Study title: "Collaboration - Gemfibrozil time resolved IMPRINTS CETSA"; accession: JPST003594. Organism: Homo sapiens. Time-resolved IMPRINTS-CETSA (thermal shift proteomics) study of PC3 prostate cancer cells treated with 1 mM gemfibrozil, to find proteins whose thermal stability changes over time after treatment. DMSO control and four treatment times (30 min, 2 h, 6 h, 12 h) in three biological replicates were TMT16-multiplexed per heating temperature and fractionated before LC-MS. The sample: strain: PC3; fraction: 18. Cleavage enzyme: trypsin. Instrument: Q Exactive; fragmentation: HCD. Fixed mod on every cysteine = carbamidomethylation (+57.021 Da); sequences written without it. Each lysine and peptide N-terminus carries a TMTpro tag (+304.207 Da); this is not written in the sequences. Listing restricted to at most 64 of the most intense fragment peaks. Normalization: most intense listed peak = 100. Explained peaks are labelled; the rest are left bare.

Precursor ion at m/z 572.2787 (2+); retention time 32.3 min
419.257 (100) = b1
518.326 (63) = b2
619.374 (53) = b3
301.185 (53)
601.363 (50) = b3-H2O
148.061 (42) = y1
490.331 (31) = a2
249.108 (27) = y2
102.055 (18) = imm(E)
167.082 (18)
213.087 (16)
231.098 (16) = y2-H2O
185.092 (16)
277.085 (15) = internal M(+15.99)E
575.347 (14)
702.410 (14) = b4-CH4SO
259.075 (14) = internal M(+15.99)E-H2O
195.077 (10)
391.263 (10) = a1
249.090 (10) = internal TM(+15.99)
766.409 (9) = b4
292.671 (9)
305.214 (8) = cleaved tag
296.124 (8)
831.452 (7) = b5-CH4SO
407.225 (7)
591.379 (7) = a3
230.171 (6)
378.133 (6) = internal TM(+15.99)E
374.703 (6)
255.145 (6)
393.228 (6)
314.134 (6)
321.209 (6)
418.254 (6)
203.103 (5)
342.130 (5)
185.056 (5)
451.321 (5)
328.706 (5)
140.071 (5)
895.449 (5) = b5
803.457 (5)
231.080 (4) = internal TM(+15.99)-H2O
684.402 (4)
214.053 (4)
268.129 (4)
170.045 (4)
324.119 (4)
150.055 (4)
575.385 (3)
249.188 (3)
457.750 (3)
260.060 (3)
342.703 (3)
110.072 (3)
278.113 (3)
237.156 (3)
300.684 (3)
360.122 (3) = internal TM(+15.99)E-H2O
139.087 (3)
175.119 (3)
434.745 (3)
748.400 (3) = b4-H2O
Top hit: NVTM(+15.99)ETE
Est. probability: 0.99
Could also be: none close
Matched intensity: 64% | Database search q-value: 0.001 | Species: Homo sapiens | Precursor neutral mass: 1142.543 Da